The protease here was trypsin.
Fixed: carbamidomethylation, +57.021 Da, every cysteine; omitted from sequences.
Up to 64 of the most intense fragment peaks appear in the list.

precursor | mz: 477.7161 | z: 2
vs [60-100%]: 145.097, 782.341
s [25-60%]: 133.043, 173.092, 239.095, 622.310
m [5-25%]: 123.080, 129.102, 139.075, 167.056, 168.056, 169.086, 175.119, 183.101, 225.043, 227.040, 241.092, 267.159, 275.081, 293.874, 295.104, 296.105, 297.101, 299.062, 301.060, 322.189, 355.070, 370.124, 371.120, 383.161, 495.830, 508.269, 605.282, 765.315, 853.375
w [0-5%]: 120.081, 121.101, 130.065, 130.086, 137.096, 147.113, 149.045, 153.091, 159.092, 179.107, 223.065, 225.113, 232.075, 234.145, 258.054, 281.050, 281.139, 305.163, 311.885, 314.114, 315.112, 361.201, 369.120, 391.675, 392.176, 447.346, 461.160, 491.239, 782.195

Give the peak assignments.
175.119 [y1], 322.189 [y2], 508.269 [y3], 622.310 [y4], 782.341 [y5], 391.675 [y5^2], 853.375 [y6], 173.092 [b2], 305.163 [y2-NH3], 491.239 [y3-NH3], 605.282 [y4-NH3], 765.315 [y5-NH3], 383.161 [y5-NH3^2], 315.112 [b3-H2O], 145.097 [a2], 232.075 [internal AC], 275.081 [internal CN], 461.160 [internal CNW], 120.081 [F immonium], 133.043 [C(cam) immonium], 159.092 [W immonium]

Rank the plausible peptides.
TACNWFR [secure, 99%]

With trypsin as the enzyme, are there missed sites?
None present.

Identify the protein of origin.
Ig-like domain-containing protein (A0A8C6Y1E1, Naja naja), residues 60 to 66.

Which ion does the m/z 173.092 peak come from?
It is b2 at m/z 173.092: the first 2 residues (TA), charge 1+.